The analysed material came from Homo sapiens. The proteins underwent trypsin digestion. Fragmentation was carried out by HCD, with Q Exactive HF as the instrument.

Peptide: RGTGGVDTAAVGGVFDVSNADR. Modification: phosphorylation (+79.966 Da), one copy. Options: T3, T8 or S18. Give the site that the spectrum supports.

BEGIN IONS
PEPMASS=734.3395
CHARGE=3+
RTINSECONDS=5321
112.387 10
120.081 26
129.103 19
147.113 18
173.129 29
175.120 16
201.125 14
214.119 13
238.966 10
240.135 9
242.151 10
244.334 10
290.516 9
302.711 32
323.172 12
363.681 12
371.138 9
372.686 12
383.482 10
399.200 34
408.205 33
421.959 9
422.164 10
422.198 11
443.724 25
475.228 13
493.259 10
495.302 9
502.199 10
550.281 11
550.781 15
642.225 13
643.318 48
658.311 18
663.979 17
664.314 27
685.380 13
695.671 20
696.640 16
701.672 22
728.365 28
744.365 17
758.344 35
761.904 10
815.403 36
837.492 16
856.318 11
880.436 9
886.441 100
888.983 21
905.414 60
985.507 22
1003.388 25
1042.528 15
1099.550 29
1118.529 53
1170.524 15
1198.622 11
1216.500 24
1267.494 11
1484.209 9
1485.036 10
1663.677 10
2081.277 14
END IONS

The modification is assigned to S18: RGTGGVDTAAVGGVFDVS[+79.9663]NADR. It is S18, and not T8, that fits b9++ at 408.205, b9 at 815.403 and b10 at 886.441. Take b9++ at 408.205, b9 at 815.403 and b10 at 886.441: this evidence fits S18 and not T3.

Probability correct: 0.99
Fragment assignments:
mz,ion
120.081,imm F
175.120,y1
214.119,internal GGV
242.151,internal AAV
363.681,b8-H2O++
372.686,b8++
399.200,b9-H2O++
408.205,b9++
443.724,b10++
475.228,y4
493.259,b11++
502.199,y8++
550.281,b13++
550.781,b13++ isotope
642.225,y5
643.318,b7
701.672,parent-H3PO4+++
744.365,b8
758.344,y7-H3PO4
815.403,b9
856.318,y7
886.441,b10
905.414,y8-H3PO4
985.507,b11
1003.388,y8
1042.528,b12
1099.550,b13
1118.529,y11-H3PO4
1198.622,b14
1216.500,y11